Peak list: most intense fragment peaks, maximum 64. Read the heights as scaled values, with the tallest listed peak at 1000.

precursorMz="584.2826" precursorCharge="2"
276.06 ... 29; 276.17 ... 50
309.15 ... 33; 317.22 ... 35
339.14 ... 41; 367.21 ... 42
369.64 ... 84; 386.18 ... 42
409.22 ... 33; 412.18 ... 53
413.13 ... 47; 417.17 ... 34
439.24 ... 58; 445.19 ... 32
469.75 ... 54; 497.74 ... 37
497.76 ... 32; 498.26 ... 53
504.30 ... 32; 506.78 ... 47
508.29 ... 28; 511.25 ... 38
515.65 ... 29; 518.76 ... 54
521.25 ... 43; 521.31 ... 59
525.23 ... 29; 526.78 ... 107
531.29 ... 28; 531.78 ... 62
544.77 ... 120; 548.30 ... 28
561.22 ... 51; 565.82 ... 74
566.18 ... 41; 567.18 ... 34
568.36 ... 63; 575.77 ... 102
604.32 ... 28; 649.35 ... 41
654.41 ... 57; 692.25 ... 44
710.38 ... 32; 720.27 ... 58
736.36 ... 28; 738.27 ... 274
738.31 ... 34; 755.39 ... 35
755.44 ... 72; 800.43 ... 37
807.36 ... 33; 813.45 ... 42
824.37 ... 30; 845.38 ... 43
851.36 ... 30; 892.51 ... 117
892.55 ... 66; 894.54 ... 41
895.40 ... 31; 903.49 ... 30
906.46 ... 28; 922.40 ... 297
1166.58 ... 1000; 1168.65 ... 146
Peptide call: DC(+57.02)HTSHIAVK
Conf.: 99%
Modifications: carbamidomethylation on C2
Calculated mass: 1166.5502 Da
Precursor error: +0.3 ppm
Bond coverage: 7 of 9
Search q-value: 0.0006
Observed mass: 1166.551 Da
Cleavage: one end was not made by the enzyme
Ions assigned: 317.22 = y3; 654.41 = y6; 755.44 = y7; 892.51 = y8; 526.78 = y9++; 276.06 = b2; 413.13 = b3; 738.27 = b6; 369.64 = b6++; 851.36 = b7; 922.40 = b8; 720.27 = b6-H2O; 417.17 = b7-H2O++; 575.77 = precursor-NH3++

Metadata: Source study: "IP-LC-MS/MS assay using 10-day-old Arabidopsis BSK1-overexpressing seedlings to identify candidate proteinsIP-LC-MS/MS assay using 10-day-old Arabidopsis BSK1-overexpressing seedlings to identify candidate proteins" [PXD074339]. The analysed material came from Arabidopsis thaliana. Experimental condition: material: seedlings; time: 10 days; extract: anti-GFP immunoprecipitation. Proteolysis: trypsin. Mass spectrometer timsTOF Pro, fragmentation CID.